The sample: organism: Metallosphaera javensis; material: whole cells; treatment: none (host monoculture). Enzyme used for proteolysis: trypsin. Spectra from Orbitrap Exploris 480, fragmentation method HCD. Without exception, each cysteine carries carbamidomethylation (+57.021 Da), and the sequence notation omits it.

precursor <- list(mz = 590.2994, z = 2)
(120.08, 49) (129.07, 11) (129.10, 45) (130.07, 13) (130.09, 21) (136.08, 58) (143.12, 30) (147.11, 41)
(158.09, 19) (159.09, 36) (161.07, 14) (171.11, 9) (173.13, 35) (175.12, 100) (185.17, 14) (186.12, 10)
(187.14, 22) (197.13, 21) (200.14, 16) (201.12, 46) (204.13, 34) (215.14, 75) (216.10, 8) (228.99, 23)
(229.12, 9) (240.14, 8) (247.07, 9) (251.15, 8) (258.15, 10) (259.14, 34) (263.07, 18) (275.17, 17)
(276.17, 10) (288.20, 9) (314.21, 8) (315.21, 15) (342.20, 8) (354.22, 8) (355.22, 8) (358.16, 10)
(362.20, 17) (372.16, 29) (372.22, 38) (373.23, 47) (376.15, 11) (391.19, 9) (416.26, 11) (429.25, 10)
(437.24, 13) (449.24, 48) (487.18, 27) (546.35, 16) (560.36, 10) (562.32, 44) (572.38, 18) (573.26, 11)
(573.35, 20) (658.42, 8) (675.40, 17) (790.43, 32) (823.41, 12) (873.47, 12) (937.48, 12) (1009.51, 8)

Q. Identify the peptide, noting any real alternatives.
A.
#1 EIM(+15.99)DLLSSAGK (0.99)

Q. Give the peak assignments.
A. y1 (147.11), y2 (204.13), y3 (275.17), y4 (362.20), y5 (449.24), y6 (562.32), y7 (675.40), y8 (790.43), y9 (937.48), y1-H2O (129.10), y1-NH3 (130.09), y2-H2O (186.12), y3-NH3 (258.15), y9-CH4SO (873.47), b3-H2O (372.16), b4-H2O (487.18), a2 (215.14), internal SAG (216.10), internal LLS (314.21), internal DLL (342.20), internal IM(+15.99)D (376.15)